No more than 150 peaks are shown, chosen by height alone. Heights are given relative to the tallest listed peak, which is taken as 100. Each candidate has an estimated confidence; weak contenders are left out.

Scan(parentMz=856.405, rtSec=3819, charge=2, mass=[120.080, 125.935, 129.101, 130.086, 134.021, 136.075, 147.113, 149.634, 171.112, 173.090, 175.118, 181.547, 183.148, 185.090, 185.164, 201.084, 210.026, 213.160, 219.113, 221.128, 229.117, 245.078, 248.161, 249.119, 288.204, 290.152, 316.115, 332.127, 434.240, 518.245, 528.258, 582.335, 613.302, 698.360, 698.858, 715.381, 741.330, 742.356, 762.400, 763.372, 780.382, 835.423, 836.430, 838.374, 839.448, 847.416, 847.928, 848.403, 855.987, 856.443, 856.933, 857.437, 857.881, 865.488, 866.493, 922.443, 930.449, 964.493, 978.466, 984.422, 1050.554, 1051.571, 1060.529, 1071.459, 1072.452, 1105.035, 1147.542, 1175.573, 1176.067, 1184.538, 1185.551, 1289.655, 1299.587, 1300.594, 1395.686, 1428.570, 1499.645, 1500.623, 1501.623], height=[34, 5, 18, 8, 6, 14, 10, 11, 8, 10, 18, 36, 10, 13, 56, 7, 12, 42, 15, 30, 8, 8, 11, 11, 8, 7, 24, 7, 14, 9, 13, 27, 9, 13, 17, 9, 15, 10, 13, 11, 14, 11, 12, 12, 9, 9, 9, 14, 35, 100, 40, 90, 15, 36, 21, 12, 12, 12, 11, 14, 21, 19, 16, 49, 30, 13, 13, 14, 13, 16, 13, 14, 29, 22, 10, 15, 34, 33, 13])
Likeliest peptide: LVAEDLSQDC(cam)FWTK
Conf.: near certain
PTMs: carbamidomethylation on C10; Formula: C76H114N18O25S; Monoisotopic mass: 1710.7923 Da; Taxon: Homo sapiens; Stretches of unproven order: L1-V2, A3-D5, Q8-F11
Matched peaks:
imm(F)	120.080
y1-H2O	129.101
y1-NH3	130.086
y1	147.113
a2	185.164
b2	213.160
y2	248.161
int(AED)	316.115
y3	434.240
y7	984.422
y8	1071.459
y9	1184.538
y9 13C	1185.551
y12	1499.645

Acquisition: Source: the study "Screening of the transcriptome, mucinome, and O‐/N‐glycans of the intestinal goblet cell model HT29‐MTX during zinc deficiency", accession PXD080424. Biological source: Homo sapiens. Proteolysis was carried out with trypsin. Precursors were fragmented using HCD; instrument: Orbitrap Eclipse.